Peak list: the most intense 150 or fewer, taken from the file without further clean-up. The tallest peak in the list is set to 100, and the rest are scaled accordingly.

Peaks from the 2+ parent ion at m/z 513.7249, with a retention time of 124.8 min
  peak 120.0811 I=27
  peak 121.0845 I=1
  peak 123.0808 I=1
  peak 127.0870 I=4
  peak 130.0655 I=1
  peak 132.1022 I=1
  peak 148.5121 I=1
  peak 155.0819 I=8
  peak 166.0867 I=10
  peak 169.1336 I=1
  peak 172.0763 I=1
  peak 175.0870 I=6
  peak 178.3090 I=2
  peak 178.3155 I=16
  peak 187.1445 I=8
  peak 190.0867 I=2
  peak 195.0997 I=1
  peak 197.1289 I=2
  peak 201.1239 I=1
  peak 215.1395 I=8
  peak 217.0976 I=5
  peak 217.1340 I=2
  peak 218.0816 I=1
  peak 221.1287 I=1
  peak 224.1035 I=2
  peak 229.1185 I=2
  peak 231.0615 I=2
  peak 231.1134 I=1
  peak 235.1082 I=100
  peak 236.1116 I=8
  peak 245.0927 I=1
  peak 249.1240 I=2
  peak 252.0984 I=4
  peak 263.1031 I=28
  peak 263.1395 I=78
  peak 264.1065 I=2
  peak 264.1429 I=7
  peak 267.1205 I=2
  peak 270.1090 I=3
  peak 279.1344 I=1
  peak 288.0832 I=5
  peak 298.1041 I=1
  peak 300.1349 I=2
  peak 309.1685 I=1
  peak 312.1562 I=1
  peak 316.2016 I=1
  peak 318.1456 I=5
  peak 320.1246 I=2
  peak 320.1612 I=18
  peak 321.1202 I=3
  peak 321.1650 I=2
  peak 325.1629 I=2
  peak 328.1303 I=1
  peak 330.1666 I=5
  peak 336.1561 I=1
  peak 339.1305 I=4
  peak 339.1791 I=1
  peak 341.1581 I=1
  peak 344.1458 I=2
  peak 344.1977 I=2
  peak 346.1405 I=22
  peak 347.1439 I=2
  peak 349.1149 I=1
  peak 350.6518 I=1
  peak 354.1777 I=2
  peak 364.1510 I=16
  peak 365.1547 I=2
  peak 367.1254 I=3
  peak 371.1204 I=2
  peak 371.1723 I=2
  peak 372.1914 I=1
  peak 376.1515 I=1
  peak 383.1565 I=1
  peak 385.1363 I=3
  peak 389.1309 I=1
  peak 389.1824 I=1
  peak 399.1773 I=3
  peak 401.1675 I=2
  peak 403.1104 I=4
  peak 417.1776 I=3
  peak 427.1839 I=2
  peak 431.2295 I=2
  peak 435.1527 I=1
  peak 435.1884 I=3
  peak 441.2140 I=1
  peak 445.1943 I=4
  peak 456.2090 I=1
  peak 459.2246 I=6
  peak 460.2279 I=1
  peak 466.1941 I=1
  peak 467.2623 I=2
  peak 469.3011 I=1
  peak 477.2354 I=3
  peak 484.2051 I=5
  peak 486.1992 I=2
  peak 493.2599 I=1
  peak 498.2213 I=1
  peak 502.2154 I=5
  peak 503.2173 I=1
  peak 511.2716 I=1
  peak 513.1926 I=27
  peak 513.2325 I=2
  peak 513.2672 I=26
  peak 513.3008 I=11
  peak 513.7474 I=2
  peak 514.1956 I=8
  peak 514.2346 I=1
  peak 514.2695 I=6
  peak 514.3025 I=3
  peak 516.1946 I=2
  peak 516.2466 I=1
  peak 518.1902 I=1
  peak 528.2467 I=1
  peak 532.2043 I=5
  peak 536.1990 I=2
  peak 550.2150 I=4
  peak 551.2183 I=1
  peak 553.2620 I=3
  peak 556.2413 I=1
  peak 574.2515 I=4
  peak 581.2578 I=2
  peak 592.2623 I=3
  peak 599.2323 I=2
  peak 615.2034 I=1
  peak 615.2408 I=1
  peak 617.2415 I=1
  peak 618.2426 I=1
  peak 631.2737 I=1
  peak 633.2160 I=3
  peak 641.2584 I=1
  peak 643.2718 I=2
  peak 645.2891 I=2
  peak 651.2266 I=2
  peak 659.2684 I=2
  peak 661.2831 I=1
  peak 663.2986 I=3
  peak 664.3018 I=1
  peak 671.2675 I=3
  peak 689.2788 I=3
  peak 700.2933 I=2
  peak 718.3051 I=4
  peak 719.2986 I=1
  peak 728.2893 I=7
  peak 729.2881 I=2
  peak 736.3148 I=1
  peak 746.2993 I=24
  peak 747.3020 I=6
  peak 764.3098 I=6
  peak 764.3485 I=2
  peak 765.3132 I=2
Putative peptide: DFTLDDGPF - 99%
Mods: none
Formula: C47H63N9O17
Calculated mass: 1025.4342 Da
Precursor error: +1.0 ppm
Explained intensity: 64%
Cleavages seen: 7 of 8
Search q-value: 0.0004
Neutral mass: 1025.435 Da
Residues whose order the peaks leave open: D1-F2
Explained peaks: 166.0867 is y1, 263.1395 is y2, 320.1612 is y3, 435.1884 is y4, 550.2150 is y5, 663.2986 is y6, 764.3485 is y7, 263.1031 is b2, 364.1510 is b3, 477.2354 is b4, 592.2623 is b5, 764.3098 is b7, 417.1776 is y4-18, 532.2043 is y5-18, 645.2891 is y6-18, 245.0927 is b2-18, 346.1405 is b3-18, 459.2246 is b4-18, 574.2515 is b5-18, 689.2788 is b6-18, 746.2993 is b7-18, 235.1082 is a2, 336.1561 is a3, 736.3148 is a7, 127.0870 is GP-28 internal, 155.0819 is GP internal, 187.1445 is TL-28 internal, 197.1289 is TL-18 internal, 201.1239 is LD-28 internal, 215.1395 is TL internal, 221.1287 is FT-28 internal, 229.1185 is LD internal, 231.0615 is DD internal, 231.1134 is FT-18 internal, 249.1240 is FT internal, 270.1090 is DGP internal, 288.0832 is DDG internal, 312.1562 is TLD-18 internal, 330.1666 is TLD internal, 344.1458 is LDD internal, 385.1363 is DDGP internal, 401.1675 is LDDG internal, 445.1943 is TLDD internal, 120.0811 is Imm-F, 121.0845 is Imm-F M+1, 236.1116 is a2 M+1, 264.1065 is b2 M+1, 264.1429 is y2 M+1, 321.1650 is y3 M+1, 347.1439 is b3-18 M+1, 365.1547 is b3 M+1, 460.2279 is b4-18 M+1, 551.2183 is y5 M+1, 664.3018 is y6 M+1, 747.3020 is b7-18 M+1, 765.3132 is b7 M+1

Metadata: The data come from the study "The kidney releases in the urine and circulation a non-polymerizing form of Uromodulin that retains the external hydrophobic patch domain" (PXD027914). This one is from Homo sapiens. Conditions of this sample: method: Orbitrap Fusion Lumos, chymotrypsin digest, EThcD. The digestion used chymotrypsin. Acquired with HCD fragmentation.